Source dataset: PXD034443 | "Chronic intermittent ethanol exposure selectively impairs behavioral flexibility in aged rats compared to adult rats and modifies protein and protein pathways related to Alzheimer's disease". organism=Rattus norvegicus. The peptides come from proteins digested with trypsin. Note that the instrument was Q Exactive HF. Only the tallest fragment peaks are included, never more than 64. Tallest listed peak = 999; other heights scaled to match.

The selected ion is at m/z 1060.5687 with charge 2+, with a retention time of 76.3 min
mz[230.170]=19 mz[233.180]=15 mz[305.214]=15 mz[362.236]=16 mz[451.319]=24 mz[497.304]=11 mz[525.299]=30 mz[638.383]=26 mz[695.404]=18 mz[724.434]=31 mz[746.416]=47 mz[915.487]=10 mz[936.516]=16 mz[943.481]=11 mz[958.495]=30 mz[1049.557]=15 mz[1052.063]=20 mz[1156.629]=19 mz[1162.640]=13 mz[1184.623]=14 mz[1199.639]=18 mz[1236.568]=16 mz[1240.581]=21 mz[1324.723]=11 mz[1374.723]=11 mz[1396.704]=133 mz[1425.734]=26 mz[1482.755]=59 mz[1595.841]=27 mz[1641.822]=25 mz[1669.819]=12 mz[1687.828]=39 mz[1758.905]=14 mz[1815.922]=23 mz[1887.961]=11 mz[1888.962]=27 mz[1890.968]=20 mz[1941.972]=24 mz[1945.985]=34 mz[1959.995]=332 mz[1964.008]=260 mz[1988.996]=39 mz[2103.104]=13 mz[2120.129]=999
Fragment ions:
- 305.214: cleaved tag
- 362.236: b1+
- 451.319: y1+
- 497.304: a2+
- 525.299: b2+
- 638.383: b3+
- 695.404: b4+
- 724.434: y3+
- 958.495: y5+
- 1049.557: b7+
- 1052.063: precursor-NH3++
- 1162.640: b8+
- 1199.639: y7+
- 1396.704: b10+
- 1425.734: y9+
- 1482.755: y10+
- 1595.841: y11+
- 1641.822: a12+
- 1669.819: b12+
- 1758.905: y12+
- 2120.129: precursor+
Suggested sequence: [TMTpro]-GYLGPEQLPDC[Carbamidomethyl]LK[TMTpro] with a sodium ion in place of a proton (+21.982 Da) (unlocalised)
Assignment confidence: very likely
Measured neutral mass: 2119.123 Da